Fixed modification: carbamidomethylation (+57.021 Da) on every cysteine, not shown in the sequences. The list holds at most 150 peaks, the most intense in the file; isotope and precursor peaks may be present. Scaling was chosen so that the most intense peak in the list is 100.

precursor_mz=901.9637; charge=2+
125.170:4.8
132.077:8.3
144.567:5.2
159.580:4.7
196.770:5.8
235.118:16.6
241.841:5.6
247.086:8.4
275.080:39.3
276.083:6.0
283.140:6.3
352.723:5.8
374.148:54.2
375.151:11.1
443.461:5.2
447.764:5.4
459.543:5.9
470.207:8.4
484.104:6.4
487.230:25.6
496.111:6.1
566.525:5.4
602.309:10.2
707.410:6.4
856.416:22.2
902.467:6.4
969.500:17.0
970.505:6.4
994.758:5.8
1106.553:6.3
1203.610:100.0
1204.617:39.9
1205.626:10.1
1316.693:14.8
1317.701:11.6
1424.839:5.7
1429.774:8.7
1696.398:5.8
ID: NCVILPHIASASYTTR
Assignment confidence: 0.90
Mods: only the fixed ones | Molecular formula: C78H127N23O24S | Theoretical neutral mass: 1801.9145 Da | Precursor error: -0.9 ppm | Bonds covered: 7 of 15 | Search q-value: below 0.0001 | Observed mass: 1801.913 Da | Order not fixed by the main ion series: N1-C2, A9-R16
Fragment matches:
| m/z | ion |
|---|---|
| 1203.610 | y11 |
| 374.148 | b3 |
| 1204.617 | y11 isotope |
| 275.080 | b2 |
| 487.230 | b4 |
| 856.416 | y8 |
| 969.500 | y9 |
| 235.118 | int. PH |
| 1316.693 | y12 |
| 1317.701 | y12 isotope |
| 375.151 | b3 isotope |
| 602.309 | y11++ |
| 1205.626 | y11 2nd isotope |
| 1429.774 | y13 |
| 247.086 | a2 |
| 470.207 | b4-NH3 |
| 970.505 | y9 isotope |
| 1106.553 | y10 |
| 276.083 | b2 isotope |

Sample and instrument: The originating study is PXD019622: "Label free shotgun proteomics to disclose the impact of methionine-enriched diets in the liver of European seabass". Material from Dicentrarchus labrax was analysed. Recorded for this sample: material: liver; time: 85 days of feeding. Digestion protease: trypsin. Spectra from Q Exactive.